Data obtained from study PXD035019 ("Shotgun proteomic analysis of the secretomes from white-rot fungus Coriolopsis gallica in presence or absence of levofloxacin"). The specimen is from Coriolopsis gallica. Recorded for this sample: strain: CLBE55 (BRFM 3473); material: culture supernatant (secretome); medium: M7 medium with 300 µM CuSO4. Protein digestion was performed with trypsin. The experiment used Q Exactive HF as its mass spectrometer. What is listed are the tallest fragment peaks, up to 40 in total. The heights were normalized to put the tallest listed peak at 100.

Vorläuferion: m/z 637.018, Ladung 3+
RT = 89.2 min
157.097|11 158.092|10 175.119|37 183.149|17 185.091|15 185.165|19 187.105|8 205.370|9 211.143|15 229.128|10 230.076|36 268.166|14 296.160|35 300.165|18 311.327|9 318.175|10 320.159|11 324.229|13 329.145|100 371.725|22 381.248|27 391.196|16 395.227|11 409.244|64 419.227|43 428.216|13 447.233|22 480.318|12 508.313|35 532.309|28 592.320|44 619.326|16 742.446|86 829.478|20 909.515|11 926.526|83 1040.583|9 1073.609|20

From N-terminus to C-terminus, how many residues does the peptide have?
18 residues.

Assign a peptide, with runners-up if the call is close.
  (pyro)-QAILVNDVFPSPLITGNK, probability 99%

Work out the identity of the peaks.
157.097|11[int PS-CO] 158.092|10[?] 175.119|37[?] 183.149|17[int PL-CO] 185.091|15[int PS] 185.165|19[?] 187.105|8[?] 205.370|9[?] 211.143|15[int PL] 229.128|10[?] 230.076|36[int ND] 268.166|14[a3] 296.160|35[b3] 300.165|18[y3-H2O] 311.327|9[?] 318.175|10[y3] 320.159|11[?] 324.229|13[int PLI] 329.145|100[int VND] 371.725|22[y7++] 381.248|27[a4] 391.196|16[?] 395.227|11[int PSPL] 409.244|64[b4] 419.227|43[y4] 428.216|13[int VNDV] 447.233|22[?] 480.318|12[a5] 508.313|35[b5] 532.309|28[y5] 592.320|44[?] 619.326|16[?] 742.446|86[y7] 829.478|20[y8] 909.515|11[y9-NH3] 926.526|83[y9] 1040.583|9[?] 1073.609|20[y10]

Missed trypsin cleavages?
Zero missed sites.